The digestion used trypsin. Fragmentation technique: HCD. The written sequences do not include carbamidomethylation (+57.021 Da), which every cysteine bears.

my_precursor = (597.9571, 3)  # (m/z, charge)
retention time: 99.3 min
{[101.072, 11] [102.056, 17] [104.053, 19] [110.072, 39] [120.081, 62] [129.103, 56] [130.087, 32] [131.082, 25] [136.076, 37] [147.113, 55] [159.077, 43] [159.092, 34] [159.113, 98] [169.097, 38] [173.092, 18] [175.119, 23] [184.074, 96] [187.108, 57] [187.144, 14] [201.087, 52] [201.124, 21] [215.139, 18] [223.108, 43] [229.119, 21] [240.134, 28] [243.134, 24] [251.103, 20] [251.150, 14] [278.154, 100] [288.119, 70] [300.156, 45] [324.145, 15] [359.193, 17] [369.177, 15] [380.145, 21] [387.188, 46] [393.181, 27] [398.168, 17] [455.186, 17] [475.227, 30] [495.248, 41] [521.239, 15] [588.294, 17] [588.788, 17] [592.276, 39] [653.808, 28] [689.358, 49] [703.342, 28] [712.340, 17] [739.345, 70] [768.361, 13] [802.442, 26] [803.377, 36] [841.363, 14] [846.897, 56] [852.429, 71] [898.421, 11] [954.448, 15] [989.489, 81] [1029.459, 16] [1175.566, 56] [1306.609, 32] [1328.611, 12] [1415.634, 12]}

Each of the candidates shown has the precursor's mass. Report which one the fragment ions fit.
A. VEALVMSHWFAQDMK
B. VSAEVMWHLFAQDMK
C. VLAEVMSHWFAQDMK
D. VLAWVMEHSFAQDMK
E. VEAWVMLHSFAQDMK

VSAEVMWHLFAQDMK, option B. The b and y ion matches total 9 for A, 18 for B, 7 for C, 7 for D and 11 for E.

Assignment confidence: 0.99
Peaks accounted for:
101.072 → imm Q
102.056 → imm E
104.053 → imm M
110.072 → imm H
120.081 → imm F
129.103 → y1-18
130.087 → y1-17
131.082 → int(SA-28)
147.113 → y1
159.077 → int(SA)
159.092 → imm W
159.113 → a2
169.097 → b2-18
173.092 → int(AE-28)
187.108 → b2
201.087 → int(AE)
201.124 → int(EV-28)
229.119 → int(EV)
240.134 → b3-18
251.150 → int(HL)
278.154 → y2
288.119 → int(SAE)
300.156 → int(AEV)
324.145 → int(WH)
359.193 → a4
369.177 → b4-18
387.188 → b4
393.181 → y3
455.186 → int(MWH)
495.248 → y8^2
521.239 → y4
588.294 → y9^2
592.276 → y5
653.808 → y10^2
703.342 → y11^2
739.345 → y6
803.377 → b7
846.897 → y14^2
852.429 → y7
989.489 → y8
1175.566 → y9
1306.609 → y10